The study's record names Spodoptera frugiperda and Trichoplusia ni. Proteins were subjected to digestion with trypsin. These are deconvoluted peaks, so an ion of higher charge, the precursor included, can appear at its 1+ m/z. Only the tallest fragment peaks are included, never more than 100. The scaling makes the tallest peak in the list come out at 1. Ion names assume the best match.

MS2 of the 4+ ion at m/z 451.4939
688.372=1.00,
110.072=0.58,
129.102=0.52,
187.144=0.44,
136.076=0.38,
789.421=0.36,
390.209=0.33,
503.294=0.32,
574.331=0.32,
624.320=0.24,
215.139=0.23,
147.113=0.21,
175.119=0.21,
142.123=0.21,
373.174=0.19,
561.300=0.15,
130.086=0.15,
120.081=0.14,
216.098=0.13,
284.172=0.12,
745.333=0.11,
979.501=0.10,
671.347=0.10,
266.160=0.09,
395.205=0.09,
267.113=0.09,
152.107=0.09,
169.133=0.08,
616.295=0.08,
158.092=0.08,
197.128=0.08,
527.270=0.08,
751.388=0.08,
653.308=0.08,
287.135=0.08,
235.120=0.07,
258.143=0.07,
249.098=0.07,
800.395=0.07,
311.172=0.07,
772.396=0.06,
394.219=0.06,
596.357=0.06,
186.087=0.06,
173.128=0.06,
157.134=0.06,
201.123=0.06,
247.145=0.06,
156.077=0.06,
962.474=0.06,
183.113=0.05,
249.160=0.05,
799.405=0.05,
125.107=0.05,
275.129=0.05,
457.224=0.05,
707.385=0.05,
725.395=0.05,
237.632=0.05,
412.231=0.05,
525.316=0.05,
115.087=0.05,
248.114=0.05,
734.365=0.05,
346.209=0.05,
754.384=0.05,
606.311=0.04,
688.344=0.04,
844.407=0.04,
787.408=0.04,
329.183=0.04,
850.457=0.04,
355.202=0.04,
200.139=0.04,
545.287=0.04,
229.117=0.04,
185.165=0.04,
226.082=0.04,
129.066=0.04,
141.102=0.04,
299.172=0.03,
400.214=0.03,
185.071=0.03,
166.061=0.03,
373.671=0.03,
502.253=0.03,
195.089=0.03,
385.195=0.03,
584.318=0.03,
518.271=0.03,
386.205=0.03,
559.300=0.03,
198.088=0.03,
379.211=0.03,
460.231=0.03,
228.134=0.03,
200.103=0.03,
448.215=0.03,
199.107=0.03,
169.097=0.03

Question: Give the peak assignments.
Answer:
110.072 → imm H
129.102 → y1-H2O
130.086 → y1-NH3
136.076 → imm Y
147.113 → y1
266.160 → y2-H2O
284.172 → y2
379.211 → int(IQH)
394.219 → y10³⁺
395.205 → y3-NH3
412.231 → y3
460.231 → int(PPHQ)
525.316 → y4
559.300 → int(PPHQV)
596.357 → y5
688.344 → int(PPHQVE)
707.385 → y6-H2O
725.395 → y6
734.365 → b6-NH3
751.388 → b6
850.457 → b7
962.474 → b8-NH3
979.501 → b8

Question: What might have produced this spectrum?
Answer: KYPPHQVEVEAIQHK
Posterior probability: 99%

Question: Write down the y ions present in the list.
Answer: y1, y2, y3, y4, y5, y6 and y10.

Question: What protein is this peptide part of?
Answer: Myosin-VIIa isoform X1 (LOC118273718, A0A9R0ENE9, Spodoptera frugiperda), residues 1837 to 1851 (shared; other genes: 3).

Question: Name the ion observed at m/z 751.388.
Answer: The signal at m/z 751.388 is annotated b6: the first 6 residues (KYPPHQ), charge 1+.